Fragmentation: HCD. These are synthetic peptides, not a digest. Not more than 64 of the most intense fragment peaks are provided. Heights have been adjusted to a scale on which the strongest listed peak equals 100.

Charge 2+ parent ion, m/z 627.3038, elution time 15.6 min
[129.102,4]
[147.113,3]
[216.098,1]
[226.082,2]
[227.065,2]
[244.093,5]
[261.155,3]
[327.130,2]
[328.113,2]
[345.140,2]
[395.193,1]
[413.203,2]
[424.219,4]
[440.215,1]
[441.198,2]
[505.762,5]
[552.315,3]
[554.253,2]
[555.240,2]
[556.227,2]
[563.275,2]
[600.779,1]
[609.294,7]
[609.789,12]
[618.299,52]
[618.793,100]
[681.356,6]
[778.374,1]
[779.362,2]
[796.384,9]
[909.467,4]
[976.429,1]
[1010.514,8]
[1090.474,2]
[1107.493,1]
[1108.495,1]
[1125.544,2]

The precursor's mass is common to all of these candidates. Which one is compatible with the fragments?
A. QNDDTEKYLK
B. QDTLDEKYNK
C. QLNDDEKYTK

Selected: B, QDTLDEKYNK. b and y ions that find a matching peak: 5 for A, 15 for B and 5 for C.

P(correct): 0.99
Identified fragments:
- precursor-NH3++, 618.793
- precursor-H2O++, 618.299
- y6, 796.384
- y8, 1010.514
- y5, 681.356
- y8++, 505.762
- b2, 244.093
- y1-H2O, 129.102
- y3, 424.219
- y7, 909.467
- y2, 261.155
- y1, 147.113
- y4, 552.315
- y9, 1125.544
- b5-NH3, 556.227
- b4-NH3, 441.198
- b3, 345.140
- b5-H2O, 555.240
- b2-NH3, 227.065
- b2-H2O, 226.082
- b3-NH3, 328.113
- b9++, 554.253
- b9-NH3, 1090.474
- y9++, 563.275
- y6-NH3, 779.362
- b3-H2O, 327.130
- b9 13C, 1108.495
- b8-NH3, 976.429
- a2, 216.098
- y6-H2O, 778.374
- b9, 1107.493
- b4-H2O, 440.215